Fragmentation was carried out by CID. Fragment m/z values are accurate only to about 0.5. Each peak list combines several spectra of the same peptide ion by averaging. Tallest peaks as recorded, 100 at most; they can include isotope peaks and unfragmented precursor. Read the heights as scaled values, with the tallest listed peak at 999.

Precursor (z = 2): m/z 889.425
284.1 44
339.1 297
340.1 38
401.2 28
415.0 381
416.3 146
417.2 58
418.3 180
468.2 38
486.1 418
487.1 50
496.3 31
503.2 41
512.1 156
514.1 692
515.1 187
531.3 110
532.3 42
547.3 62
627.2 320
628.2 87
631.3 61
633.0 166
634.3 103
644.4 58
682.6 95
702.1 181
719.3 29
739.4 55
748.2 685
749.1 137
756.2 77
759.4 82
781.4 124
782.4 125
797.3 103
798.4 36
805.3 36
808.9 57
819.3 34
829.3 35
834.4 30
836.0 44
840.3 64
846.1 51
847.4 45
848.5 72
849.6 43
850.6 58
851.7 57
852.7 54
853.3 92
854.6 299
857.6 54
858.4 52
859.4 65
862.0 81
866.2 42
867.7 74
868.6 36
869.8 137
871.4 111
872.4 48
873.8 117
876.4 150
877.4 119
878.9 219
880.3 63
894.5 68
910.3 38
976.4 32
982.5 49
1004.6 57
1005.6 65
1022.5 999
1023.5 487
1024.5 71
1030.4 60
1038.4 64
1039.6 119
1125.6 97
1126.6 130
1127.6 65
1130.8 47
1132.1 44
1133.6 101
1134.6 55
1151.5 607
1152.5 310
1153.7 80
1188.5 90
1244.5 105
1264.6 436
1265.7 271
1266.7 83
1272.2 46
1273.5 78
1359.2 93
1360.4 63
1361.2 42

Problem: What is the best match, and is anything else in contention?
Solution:
- Q[-17.0265]GDMVLEKPYSEATAR [0.99]

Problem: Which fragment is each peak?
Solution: 1022.5: y9 | 514.1: b5 | 748.2: y13++ | 1151.5: y10 | 1023.5: y9 iso1 | 1264.6: y11 | 486.1: a5 | 415.0: b4 | 627.2: b6 | 1152.5: y10 iso1 | 1265.7: y11 iso1 | 515.1: b5 iso1 | 418.3: y4 | 633.0: y11++ | 876.4: y8-H2O | 634.3: y6 | 797.3: y7 | 682.6: y12++ | 628.2: b6 iso1 | 756.2: b7 | 894.5: y8 | 547.3: y5 | 284.1: b3 | 805.3: y14++ | 798.4: y7 iso1 | 401.2: y4-NH3

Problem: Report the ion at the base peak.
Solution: m/z 1022.5 is identified as y9, representing the last 9 residues (KPYSEATAR), charge 1+.

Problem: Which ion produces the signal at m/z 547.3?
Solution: Assignment for m/z 547.3: y5, i.e. the last 5 residues (EATAR), charge 1+.